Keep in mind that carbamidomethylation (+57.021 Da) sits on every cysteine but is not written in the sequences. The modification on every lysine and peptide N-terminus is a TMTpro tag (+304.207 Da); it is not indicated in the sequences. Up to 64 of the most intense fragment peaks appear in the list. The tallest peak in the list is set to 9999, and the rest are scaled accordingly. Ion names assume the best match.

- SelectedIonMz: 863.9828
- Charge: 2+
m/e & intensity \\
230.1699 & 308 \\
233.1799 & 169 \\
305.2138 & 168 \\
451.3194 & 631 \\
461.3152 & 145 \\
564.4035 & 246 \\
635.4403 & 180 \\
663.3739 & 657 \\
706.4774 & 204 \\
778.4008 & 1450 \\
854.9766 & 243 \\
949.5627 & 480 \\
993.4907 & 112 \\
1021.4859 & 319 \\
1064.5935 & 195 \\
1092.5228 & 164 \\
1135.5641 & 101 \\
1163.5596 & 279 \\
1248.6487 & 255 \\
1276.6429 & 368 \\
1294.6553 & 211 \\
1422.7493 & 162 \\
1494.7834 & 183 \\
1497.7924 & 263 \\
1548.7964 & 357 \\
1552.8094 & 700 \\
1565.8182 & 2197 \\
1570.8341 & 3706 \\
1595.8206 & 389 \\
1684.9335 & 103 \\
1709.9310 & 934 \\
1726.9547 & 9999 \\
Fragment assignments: [(1726.9547, "parent"), (778.4008, "b4"), (663.3739, "b3"), (451.3194, "y1"), (949.5627, "y6"), (1276.6429, "b9"), (1021.4859, "b6"), (1163.5596, "b8"), (1248.6487, "y9-H2O"), (564.4035, "y2"), (854.9766, "parent-H2O++"), (706.4774, "y4"), (1064.5935, "y7"), (635.4403, "y3"), (305.2138, "whole tag"), (1092.5228, "b7"), (461.3152, "b1"), (993.4907, "a6"), (1135.5641, "a8")]
Hits:
1. RSDDNEAALK, secure
Modified residues: only the fixed ones; Chemical formula: C60[13C]14H125N17[15N]4O25; Matched intensity: 63%; Source protein: Adenylate kinase 3 (AK2, A0A9F2RBZ2); Protein positions: 127-136; Observed mass: 1725.951 Da

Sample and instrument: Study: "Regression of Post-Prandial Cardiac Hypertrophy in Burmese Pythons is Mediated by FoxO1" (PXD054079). Taxon: Python bivittatus. Proteins were cut into peptides with trypsin. Instrument for these spectra: Q Exactive HF-X. These are deconvoluted peaks, so an ion of higher charge, the precursor included, can appear at its 1+ m/z.